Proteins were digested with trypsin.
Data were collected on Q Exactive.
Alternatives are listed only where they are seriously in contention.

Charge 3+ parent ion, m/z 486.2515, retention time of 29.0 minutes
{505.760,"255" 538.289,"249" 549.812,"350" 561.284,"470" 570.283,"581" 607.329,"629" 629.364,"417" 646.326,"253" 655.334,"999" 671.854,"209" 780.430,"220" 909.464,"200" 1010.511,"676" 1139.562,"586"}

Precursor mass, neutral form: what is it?
The expression (m/z − 1.00728) × 3 evaluates to 1455.733 Da.

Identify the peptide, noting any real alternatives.
FGIETENKYEVK
Confidence: 0.99

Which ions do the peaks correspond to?
- 538.289: y(4)
- 780.430: y(6) +NK
- 909.464: y(7) +E
- 1010.511: y(8) +T
- 505.760: y(8)^2+
- 1139.562: y(9) +E
- 570.283: y(9)^2+
- 655.334: y(11)^2+ +GI
- 561.284: y(9)-H2O^2+
- 646.326: y(11)-H2O^2+